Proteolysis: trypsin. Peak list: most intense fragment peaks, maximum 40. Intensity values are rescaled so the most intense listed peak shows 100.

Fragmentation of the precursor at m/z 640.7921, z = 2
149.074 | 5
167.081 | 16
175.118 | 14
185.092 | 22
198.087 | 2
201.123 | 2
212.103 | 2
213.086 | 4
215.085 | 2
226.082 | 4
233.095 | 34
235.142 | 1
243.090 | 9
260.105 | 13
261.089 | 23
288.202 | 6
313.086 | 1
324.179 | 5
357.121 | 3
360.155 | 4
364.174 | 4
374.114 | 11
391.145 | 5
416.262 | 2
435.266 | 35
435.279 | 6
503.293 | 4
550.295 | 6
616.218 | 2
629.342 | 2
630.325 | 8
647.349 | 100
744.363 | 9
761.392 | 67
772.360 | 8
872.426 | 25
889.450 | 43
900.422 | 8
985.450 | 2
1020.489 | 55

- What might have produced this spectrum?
  EMMQNPDFLR (99%)

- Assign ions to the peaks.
  m/z 175.12: y1
m/z 185.09: PD-28 internal
m/z 212.10: NP internal
m/z 213.09: PD internal
m/z 233.10: a2
m/z 260.11: MQ internal
m/z 261.09: b2
m/z 288.20: y2
m/z 324.18: y5^2+
m/z 360.16: PDF internal
m/z 391.15: MMQ internal
m/z 435.27: y3
m/z 550.30: y4
m/z 616.22: b5-18
m/z 629.34: y5-18
m/z 630.33: y5-17
m/z 647.35: y5
m/z 744.36: y6-17
m/z 761.39: y6
m/z 872.43: y7-17
m/z 889.45: y7
m/z 1020.49: y8

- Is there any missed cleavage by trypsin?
  There are none.

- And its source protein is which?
  Ubiquitin domain-containing protein DSK2a (DSK2A, Q9SII9), residues 413 to 422 (shared; other genes: 6).

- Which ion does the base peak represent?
  The peak at m/z 647.349 comes from y5, that is, the last 5 residues (PDFLR), charge 1+.

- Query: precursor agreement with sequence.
  With a calculated m/z of 640.7917, the error comes to +0.6 ppm.